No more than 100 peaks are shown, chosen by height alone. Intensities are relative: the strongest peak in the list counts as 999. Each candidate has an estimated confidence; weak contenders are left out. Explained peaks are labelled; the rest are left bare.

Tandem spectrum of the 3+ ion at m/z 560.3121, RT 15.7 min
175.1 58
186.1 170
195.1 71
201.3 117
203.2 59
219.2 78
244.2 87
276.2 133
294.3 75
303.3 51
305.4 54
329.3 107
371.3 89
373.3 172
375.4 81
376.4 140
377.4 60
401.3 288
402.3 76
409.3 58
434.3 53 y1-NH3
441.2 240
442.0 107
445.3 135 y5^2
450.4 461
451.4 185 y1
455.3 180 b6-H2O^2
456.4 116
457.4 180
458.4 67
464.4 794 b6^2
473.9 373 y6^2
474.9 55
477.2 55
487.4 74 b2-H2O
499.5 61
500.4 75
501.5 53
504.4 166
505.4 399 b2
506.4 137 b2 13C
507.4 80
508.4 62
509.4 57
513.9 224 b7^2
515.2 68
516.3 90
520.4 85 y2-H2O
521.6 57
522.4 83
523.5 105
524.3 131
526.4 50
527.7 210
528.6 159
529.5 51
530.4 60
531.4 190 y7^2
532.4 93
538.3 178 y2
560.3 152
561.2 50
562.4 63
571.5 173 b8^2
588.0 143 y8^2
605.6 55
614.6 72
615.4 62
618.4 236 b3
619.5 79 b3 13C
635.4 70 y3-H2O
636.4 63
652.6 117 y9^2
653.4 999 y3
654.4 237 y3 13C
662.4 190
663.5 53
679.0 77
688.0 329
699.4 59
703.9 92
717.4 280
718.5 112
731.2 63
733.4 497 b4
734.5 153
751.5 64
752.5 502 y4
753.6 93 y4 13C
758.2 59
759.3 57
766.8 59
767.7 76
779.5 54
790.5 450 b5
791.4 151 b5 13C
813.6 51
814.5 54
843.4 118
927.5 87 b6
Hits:
- [iTRAQ8plex]-AEIN[Deamidated]GHVDSK[iTRAQ8plex] 99%
Chemical formula: C58[13C]14H119N19[15N]2O24; Precursor error: -0.2 ppm; Explained intensity: 48%; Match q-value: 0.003; Protein match: Histone-lysine N-methyltransferase 2D (Kmt2d, A0A0G2JVD6); Position in protein: 4492-4501; Observed mass: 1677.914 Da; Order not shown by the fragments: none

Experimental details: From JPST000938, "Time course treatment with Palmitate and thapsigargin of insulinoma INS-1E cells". The biological material was derived from Rattus rattus. Protease for the digest: trypsin. Acquired on LTQ Orbitrap Velos with CID. Expect fragment mass errors of up to 0.5 m/z.